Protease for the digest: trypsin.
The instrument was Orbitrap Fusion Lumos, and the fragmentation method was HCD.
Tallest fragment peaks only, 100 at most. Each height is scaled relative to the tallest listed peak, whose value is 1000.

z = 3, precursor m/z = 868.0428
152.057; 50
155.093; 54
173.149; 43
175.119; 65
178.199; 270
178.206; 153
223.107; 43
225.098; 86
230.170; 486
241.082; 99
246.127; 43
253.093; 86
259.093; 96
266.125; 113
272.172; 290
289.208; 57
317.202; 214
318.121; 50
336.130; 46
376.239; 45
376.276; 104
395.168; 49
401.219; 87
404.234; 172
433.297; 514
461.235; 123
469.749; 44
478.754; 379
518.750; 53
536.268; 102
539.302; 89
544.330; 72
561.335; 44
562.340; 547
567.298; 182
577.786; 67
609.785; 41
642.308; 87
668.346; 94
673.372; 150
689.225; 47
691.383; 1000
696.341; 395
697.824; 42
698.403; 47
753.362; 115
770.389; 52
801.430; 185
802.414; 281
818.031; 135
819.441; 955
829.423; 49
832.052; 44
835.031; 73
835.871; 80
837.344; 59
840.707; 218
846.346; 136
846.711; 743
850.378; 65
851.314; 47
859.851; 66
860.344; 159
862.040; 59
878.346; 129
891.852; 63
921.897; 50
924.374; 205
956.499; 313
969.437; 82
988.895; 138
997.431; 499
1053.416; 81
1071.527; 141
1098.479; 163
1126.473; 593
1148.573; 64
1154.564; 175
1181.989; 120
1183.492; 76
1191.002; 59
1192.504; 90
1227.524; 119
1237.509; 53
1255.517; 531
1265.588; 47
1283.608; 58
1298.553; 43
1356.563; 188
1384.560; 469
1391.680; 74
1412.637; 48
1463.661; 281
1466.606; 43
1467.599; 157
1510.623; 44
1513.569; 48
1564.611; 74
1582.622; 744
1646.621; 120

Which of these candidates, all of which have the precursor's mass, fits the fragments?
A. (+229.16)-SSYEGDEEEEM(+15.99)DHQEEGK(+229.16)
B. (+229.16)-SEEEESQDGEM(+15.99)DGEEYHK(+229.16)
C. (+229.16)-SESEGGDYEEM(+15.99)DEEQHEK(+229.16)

Which one? A, (+229.16)-SSYEGDEEEEM(+15.99)DHQEEGK(+229.16).

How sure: very strong
Identified fragments:
mz,ion
225.098,internal-DH-CO
230.170,intact tag
241.082,internal-EE-H2O
253.093,internal-DH
259.093,internal-EE
266.125,internal-HQ
289.208,a(1)
317.202,b(1)
376.239,a(2)
376.276,y(1)
395.168,internal-HQE
401.219,y(5)-H2O^2
404.234,b(2)
433.297,y(2)
469.749,y(6)-H2O^2
478.754,y(6)^2
536.268,y(7)^2
539.302,a(3)
544.330,y(3)-H2O
562.340,y(3)
567.298,b(3)
577.786,y(8)-CH4SO^2
609.785,y(8)^2
668.346,a(4)
673.372,y(4)-H2O
691.383,y(4)
696.341,b(4)
753.362,b(5)
801.430,y(5)-H2O
802.414,y(5)-NH3
819.441,y(5)
846.711,precursor-CH4SO^3
850.378,b(6)-H2O
862.040,precursor-H2O^3
956.499,y(6)
969.437,a(7)
997.431,b(7)
1071.527,y(7)
1098.479,a(8)
1126.473,b(8)
1154.564,y(8)-CH4SO
1227.524,a(9)
1237.509,b(9)-H2O
1255.517,b(9)
1283.608,y(9)-CH4SO
1356.563,a(10)
1384.560,b(10)
1467.599,b(11)-CH4SO
1582.622,b(12)-CH4SO
1646.621,b(12)